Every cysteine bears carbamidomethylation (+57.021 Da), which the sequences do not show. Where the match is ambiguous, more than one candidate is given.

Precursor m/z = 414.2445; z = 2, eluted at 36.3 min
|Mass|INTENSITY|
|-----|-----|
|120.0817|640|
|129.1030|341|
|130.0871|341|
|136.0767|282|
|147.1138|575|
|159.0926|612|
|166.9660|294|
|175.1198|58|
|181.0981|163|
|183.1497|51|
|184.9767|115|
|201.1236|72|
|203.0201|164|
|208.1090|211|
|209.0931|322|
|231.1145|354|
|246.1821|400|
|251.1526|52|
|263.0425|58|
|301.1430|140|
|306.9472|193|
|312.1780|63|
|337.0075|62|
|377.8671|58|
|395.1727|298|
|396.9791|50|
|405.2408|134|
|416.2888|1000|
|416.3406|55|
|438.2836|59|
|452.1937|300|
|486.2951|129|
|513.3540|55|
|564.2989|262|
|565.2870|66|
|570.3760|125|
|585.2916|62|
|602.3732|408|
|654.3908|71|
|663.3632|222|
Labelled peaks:
147.1138  y(1)+
246.1821  y(2)+
416.2888  y(4)+
602.3732  y(5)+
129.1030  y(1)-H2O+
130.0871  y(1)-NH3+
208.1090  b(2)-H2O+
209.0931  b(2)-NH3+
395.1727  b(3)-NH3+
452.1937  b(4)-NH3+
564.2989  b(5)-H2O+
565.2870  b(5)-NH3+
663.3632  b(6)-H2O+
405.2408  precursor-H2O++
159.0926  Imm-W
Possible peptides:
1. QPWGLVK (0.95)
Mods: none
Matched intensity: 62%
Bonds covered: 4 of 6

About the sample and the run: Source organism: Homo sapiens. Enzyme: trypsin. Fragmentation technique: HCD.